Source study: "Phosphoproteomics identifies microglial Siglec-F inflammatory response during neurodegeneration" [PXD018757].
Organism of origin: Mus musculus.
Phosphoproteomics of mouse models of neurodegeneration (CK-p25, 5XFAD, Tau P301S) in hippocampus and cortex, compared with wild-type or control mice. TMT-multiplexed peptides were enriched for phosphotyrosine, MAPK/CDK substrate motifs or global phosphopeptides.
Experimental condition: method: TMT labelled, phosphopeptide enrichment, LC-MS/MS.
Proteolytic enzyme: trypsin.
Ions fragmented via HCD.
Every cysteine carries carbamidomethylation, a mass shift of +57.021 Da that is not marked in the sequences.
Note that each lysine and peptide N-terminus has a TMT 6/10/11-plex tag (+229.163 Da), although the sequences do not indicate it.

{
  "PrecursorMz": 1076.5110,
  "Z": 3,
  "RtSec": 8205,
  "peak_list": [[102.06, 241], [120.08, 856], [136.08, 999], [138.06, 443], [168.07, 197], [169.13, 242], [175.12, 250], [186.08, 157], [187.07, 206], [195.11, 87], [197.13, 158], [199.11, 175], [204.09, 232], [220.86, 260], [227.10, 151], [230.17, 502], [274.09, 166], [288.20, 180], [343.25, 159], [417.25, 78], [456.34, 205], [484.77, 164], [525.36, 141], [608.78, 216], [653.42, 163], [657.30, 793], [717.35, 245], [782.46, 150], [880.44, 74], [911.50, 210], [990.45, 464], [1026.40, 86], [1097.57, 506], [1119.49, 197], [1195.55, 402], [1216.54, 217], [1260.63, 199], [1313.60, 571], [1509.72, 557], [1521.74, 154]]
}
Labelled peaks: y1 175.12, y2 288.20, y3 417.25, y6 717.35, y9 990.45, y10 1119.49, y11 1216.54, y11++ 608.78, y12 1313.60, y12++ 657.30, y14 1509.72, b1 343.25, b2 456.34, b5 880.44, b8 1195.55, b3-H3PO4 525.36, b4-H3PO4 653.42, b5-H3PO4 782.46, b6-H3PO4 911.50, b8-H3PO4 1097.57, b9-H3PO4 1260.63, b11-H3PO4 1521.74, internal VP-CO 169.13, internal EG 187.07, internal PP 195.11, internal VP 197.13, internal PE-CO 199.11, internal PE 227.10, Imm-E 102.06, Imm-F 120.08, Imm-Y 136.08, cleaved tag 230.17
Interpretation: LLS(ph)QEEGEYFNVPVPPEGSEGNEELR - firm, 99%
Modified residues: phosphorylation on S3
Molecular formula: C135[13C]4H213N33[15N]O52P
Backbone bonds with an ion: 13 of 25
Source protein: Protein kinase C beta type (Prkcb, P68404)
Residues: 277-302
Neutral mass: 3226.511 Da
Residues the ladder does not order: S3-E5, E6-E8, Y9-V12, P13-V14, G18-E20, G21-E23